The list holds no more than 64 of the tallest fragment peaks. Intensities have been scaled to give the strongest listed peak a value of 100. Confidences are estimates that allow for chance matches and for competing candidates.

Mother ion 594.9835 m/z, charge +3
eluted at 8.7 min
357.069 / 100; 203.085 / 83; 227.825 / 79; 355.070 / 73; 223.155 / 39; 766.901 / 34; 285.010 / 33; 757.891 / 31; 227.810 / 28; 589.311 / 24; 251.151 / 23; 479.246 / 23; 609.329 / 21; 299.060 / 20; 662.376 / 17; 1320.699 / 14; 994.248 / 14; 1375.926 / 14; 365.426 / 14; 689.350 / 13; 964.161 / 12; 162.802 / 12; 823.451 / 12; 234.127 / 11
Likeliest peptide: HITVDGQRVDRPSFR 0.90
Modifications: none
Formula: C76H123N27O23
Calculated monoisotopic mass: 1781.9285 Da
Explained intensity: 27%
Precursor neutral mass: 1781.929 Da
Order not fixed by the main ion series: T3-D5, G6-D10, R11-R15
Ions assigned: 662.38 = y(5), 609.33 = y(10)^2, 766.90 = y(13)^2, 823.45 = y(14)^2, 251.15 = b(2), 757.89 = y(13)-H2O^2, 223.16 = a(2), 589.31 = prec-NH3^3

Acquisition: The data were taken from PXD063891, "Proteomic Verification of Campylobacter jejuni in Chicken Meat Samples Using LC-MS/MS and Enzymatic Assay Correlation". Digestion: trypsin. Data acquired on Orbitrap Exploris 240.